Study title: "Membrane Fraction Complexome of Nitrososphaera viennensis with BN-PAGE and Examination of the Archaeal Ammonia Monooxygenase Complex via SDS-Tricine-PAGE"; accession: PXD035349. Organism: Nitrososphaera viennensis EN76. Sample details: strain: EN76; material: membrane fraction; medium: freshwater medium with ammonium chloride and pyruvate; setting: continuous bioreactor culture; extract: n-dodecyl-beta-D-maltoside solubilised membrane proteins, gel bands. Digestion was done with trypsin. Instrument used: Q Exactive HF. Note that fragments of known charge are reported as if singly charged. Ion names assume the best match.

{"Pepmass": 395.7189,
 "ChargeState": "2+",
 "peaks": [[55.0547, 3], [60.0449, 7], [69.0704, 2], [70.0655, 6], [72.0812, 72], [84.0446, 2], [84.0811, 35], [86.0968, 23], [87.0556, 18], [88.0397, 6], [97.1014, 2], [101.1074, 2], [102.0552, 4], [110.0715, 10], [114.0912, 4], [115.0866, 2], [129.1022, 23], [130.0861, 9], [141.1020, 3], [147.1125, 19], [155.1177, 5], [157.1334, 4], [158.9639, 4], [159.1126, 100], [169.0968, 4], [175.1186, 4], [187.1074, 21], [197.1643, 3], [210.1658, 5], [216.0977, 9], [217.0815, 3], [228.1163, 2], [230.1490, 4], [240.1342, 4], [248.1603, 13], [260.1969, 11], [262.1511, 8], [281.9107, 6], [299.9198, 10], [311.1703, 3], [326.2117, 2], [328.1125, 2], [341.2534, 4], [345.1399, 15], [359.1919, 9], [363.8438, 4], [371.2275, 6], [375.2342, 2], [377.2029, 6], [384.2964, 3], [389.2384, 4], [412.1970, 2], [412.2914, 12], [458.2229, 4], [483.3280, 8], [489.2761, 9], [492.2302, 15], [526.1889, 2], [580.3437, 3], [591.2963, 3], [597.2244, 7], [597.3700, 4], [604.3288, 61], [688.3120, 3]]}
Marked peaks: {"y1 +K": 147.1125, "y2 +L": 260.1969, "y3 +E": 389.2384, "y5 +SQ": 604.3288, "b2 +SV": 187.1074, "y1-H2O": 129.1022, "y1-NH3": 130.0861, "y3-H2O": 371.2275, "b2-H2O": 169.0968, "a1": 60.0449, "a2": 159.1126, "internal SQ": 216.0977, "internal SQE": 345.1399, "internal SQEL": 458.2229, "imm. V": 72.0812, "imm. E-H2O": 84.0446, "imm. K-NH3": 84.0811, "imm. L/I": 86.0968, "imm. K": 101.1074, "imm. E": 102.0552}
Best match: SVSQELK
ID confidence: probable, 95%
Competing matches: none
Modifications: none | Formula: C33H59N9O13 | Cleavages seen: 4 of 6 | Protein: Small ribosomal subunit protein eS6 (rps6e, A0A060HTL8) | Residues: 15-21 | Order not shown by the fragments: S1-V2, S3-Q4